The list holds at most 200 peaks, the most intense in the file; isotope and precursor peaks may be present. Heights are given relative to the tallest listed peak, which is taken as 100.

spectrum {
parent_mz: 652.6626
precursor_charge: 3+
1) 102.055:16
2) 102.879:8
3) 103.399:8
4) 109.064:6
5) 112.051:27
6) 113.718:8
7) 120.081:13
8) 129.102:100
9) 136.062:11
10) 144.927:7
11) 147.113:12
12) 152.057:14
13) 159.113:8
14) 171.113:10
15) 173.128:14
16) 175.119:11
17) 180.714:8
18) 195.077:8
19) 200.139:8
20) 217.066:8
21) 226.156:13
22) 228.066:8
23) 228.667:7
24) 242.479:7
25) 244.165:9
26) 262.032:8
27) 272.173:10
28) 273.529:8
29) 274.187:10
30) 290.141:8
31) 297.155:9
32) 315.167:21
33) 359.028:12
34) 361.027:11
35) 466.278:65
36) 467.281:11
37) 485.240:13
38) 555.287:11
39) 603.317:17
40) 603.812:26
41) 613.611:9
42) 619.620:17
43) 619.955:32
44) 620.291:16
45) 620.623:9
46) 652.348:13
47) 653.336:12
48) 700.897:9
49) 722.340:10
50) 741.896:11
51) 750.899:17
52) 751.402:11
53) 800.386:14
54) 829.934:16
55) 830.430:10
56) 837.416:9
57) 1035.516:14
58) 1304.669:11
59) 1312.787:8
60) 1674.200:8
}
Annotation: -
Putative peptide: no reliable match

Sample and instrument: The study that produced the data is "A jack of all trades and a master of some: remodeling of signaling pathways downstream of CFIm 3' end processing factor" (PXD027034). Sample species: Homo sapiens. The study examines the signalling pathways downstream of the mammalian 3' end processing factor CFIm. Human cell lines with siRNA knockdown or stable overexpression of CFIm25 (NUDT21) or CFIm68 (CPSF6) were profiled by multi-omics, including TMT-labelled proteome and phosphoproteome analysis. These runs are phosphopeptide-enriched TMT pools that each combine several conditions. Acquired on Q Exactive HF.